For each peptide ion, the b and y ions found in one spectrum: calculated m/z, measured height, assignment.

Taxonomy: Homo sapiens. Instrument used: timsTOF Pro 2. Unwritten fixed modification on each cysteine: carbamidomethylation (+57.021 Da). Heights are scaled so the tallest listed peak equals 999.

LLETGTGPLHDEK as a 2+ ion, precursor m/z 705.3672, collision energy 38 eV
	528.24 : 983 = y4
	738.38 : 999 = y6
	795.40 : 548 = y7
	896.45 : 354 = y8
	953.47 : 709 = y9
	1054.52 : 790 = y10
	1183.56 : 709 = y11
	1263.62 : 774 = b12

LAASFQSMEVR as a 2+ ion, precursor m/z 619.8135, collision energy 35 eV
	256.17 : 765 = b3
	274.19 : 322 = y2
	403.23 : 263 = y3
	618.32 : 122 = b6
	621.30 : 44 = y5
	749.36 : 999 = y6
	896.43 : 453 = y7
	965.44 : 171 = b9
	983.46 : 546 = y8
	1054.50 : 541 = y9
	1125.54 : 156 = y10

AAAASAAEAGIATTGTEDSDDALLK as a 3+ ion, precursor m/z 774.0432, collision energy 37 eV
	260.20 : 503 = y2
	372.19 : 648 = b5
	443.22 : 397 = b6
	444.32 : 465 = y4
	514.26 : 183 = b7
	553.76 : 648 = y10++
	559.34 : 450 = y5
	582.27 : 602 = y11++
	632.80 : 999 = y12++
	643.30 : 846 = b8
	674.37 : 374 = y6
	683.32 : 694 = y13++
	714.34 : 175 = b9
	718.84 : 694 = y14++
	761.40 : 488 = y7
	771.36 : 663 = b10
	876.43 : 549 = y8
	884.45 : 259 = b11
	955.48 : 328 = b12
	1005.47 : 610 = y9
	1056.53 : 534 = b13
	1089.52 : 404 = y23++
	1106.52 : 397 = y10
	1157.58 : 198 = b14
	1163.54 : 450 = y11
	1264.59 : 214 = y12
	1365.64 : 420 = y13
	1436.68 : 397 = y14

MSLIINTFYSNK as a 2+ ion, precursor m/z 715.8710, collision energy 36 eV
	332.16 : 617 = b3
	445.25 : 419 = b4
	511.25 : 970 = y4
	558.33 : 73 = b5
	658.32 : 455 = y5
	759.37 : 345 = y6
	773.42 : 463 = b7
	873.41 : 816 = y7
	920.49 : 257 = b8
	986.49 : 999 = y8
	1099.58 : 338 = y9
	1212.66 : 66 = y10
	1299.69 : 514 = y11

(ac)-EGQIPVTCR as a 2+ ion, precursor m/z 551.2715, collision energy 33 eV
	535.27 : 541 = y4
	632.32 : 999 = y5
	745.40 : 508 = y6
	767.39 : 508 = b7
	873.46 : 708 = y7

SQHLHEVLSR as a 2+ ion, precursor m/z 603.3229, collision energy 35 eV
	353.16 : 999 = b3
	375.24 : 717 = y3
	466.24 : 343 = b4
	474.30 : 192 = y4
	603.30 : 282 = b5
	603.35 : 429 = y5
	732.34 : 262 = b6
	740.40 : 600 = y6
	853.49 : 267 = y7
	944.49 : 318 = b8
	990.55 : 257 = y8

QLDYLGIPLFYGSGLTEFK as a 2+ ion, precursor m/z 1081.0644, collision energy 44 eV
	357.18 : 752 = b3
	520.24 : 729 = b4
	633.32 : 306 = b5
	690.35 : 646 = b6
	694.38 : 129 = y6
	803.43 : 999 = b7
	838.43 : 329 = y8
	1001.49 : 270 = y9
	1148.56 : 611 = y10
	1358.70 : 564 = y12

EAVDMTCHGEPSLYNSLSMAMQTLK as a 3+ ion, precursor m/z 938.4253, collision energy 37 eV
	300.16 : 697 = b3
	361.24 : 632 = y3
	455.23 : 449 = y8++
	489.30 : 724 = y4
	511.77 : 559 = y9++
	546.22 : 284 = b5
	565.72 : 467 = b10++
	614.24 : 999 = b11++
	620.34 : 697 = y5
	647.27 : 651 = b6
	657.76 : 742 = b12++
	691.38 : 678 = y6
	693.84 : 779 = y12++
	714.30 : 458 = b13++
	795.83 : 641 = b14++
	822.42 : 339 = y7
	842.43 : 715 = y15++
	852.85 : 440 = b15++
	896.37 : 495 = b16++
	909.45 : 742 = y8
	952.91 : 907 = b17++
	996.43 : 477 = b18++
	1001.38 : 522 = b9
	1022.54 : 293 = y9
	1109.57 : 458 = y10
	1130.42 : 192 = b10
	1162.99 : 266 = b21++
	1223.61 : 376 = y11
	1227.02 : 522 = b22++
	1257.56 : 257 = y22++
	1277.54 : 605 = b23++
	1307.09 : 82 = y23++
	1314.51 : 376 = b12
	1386.68 : 348 = y12
	1427.59 : 339 = b13
	1683.84 : 247 = y15

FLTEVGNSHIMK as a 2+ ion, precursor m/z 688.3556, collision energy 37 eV
	278.15 : 999 = y2
	362.21 : 971 = b3
	391.24 : 788 = y3
	528.30 : 563 = y4
	590.32 : 844 = b5
	729.37 : 900 = y6
	786.39 : 929 = y7
	885.46 : 676 = y8
	1014.50 : 774 = y9
	1098.56 : 450 = b10
	1115.55 : 549 = y10

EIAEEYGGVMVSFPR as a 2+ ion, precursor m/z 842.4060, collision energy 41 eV
	243.13 : 268 = b2
	272.17 : 380 = y2
	314.17 : 214 = b3
	419.24 : 375 = y3
	443.21 : 356 = b4
	506.27 : 346 = y4
	572.26 : 999 = b5
	605.34 : 531 = y5
	735.32 : 127 = b6
	736.38 : 901 = y6
	792.34 : 327 = b7
	835.45 : 327 = y7
	849.36 : 44 = b8
	892.47 : 278 = y8
	948.43 : 122 = b9
	949.49 : 614 = y9
	1079.47 : 44 = b10
	1112.56 : 322 = y10
	1241.60 : 327 = y11
	1370.64 : 375 = y12
	1441.68 : 97 = y13

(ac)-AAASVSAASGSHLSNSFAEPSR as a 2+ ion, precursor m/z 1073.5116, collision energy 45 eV
	442.23 : 322 = b5
	600.30 : 999 = b7
	907.43 : 902 = y8
	994.46 : 902 = y9
	1107.54 : 467 = y10